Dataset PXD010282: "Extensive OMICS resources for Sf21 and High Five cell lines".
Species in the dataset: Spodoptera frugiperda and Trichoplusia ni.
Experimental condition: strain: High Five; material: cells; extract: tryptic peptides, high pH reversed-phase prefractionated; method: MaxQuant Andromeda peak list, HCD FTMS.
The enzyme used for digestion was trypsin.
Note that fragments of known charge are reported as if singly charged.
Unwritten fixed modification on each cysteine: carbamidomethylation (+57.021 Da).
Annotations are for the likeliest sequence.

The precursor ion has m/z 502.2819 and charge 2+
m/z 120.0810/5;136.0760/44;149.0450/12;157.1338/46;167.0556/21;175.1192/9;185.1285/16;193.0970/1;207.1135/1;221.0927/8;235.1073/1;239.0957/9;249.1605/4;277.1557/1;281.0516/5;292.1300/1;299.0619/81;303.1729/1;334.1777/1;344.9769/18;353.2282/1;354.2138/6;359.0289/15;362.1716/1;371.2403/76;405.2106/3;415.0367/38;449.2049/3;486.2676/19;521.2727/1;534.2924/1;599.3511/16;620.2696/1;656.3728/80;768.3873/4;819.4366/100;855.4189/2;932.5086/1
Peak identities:
175.1192: y1 +R
371.2403: y3 +PV
486.2676: y4 +D
599.3511: y5 +I
656.3728: y6 +G
819.4366: y7 +Y
185.1285: b2 +AL
405.2106: b4 +YG
353.2282: y3-H2O
354.2138: y3-NH3
157.1338: a2
193.0970: internal YG-CO
221.0927: internal YG
249.1605: internal LY-CO
277.1557: internal LY
334.1777: internal LYG
449.2049: internal YGID
136.0760: imm. Y
Interpretation: ALYGIDPVR, probability 0.99
Molecular formula: C46H74N12O13; Monoisotopic mass: 1002.5498 Da; Intensity explained: 66%; Protein match: Nucleoside diphosphate kinase 7-like (LOC113501778, A0A7E5WF89); Residues: 193-201; Taxon: Trichoplusia ni; Observed mass: 1002.549 Da; Order taken from the database: A1-L2, P7-V8